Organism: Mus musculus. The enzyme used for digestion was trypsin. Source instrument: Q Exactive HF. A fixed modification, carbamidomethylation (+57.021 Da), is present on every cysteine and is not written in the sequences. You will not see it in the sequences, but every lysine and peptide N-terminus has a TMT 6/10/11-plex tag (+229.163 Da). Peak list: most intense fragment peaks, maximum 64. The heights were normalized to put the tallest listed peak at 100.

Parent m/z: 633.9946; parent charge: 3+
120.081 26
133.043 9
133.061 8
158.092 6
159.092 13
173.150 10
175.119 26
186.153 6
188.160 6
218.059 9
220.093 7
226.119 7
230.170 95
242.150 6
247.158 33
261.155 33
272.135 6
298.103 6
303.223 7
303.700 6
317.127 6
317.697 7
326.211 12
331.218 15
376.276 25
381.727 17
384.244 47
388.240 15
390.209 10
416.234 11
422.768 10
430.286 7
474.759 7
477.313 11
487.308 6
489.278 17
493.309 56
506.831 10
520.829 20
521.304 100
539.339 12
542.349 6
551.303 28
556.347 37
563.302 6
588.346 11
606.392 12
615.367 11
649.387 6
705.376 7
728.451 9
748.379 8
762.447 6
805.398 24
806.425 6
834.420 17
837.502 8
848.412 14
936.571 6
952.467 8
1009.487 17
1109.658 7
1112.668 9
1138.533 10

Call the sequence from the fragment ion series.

At charge 3+, a precursor m/z of 633.9946 gives a neutral mass of 1898.962 Da.

In the y series, reading runs from the C-terminus and begins at water plus a proton (19.018):
y1 175.119: +156.101 = R
y3 390.209: +215.090 = a gap (could be N + T, or Q + S, in either order)
y4 489.278: +99.069 = V
y5 588.346: +99.068 = V
y6 748.379: +160.033 = C(+57.02)
y7 805.398: +57.019 = G
y8 952.467: +147.069 = F
y9 1009.487: +57.020 = G
y10 1138.533: +129.046 = E
Difference between MH+ and the last y ion: 761.44 = a stretch that the mass alone does not identify

The b series goes from the N-terminus, and its starting value is a proton (1.007):
b2 384.244: +383.237 = a gap (could be G + P, after taking off the terminal +229.16, in either order)
b3 521.304: +137.060 = H
b5 762.447: +241.143 = a gap (could be L/I + Q, in either order)

These singly charged ions give only part of the sequence: {383.237}H{241.143}EGFGCVV{215.090}R.

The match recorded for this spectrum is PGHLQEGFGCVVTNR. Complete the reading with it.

383.237 = (tmt)-PG (calculated 383.237)
241.143 = LQ (calculated 241.143)
215.090 = TN (calculated 215.091)
The whole peptide comes to 1898.962 Da, against 1898.962 measured.

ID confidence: near certain
Fragment ions:
imm F: 120.081
imm C(cam): 133.043
y1-NH3+: 158.092
y1+: 175.119
int GC: 218.059
tag ion: 230.170
int LQ: 242.150
b3++: 261.155
y2-NH3+: 272.135
int GCV: 317.127
b4++: 317.697
b5++: 381.727
b2+: 384.244
y3+: 390.209
b7++: 474.759
y4+: 489.278
a3+: 493.309
b3+: 521.304
y5+: 588.346
y6+: 748.379
b5+: 762.447
y7+: 805.398
y8+: 952.467
y9+: 1009.487
y10+: 1138.533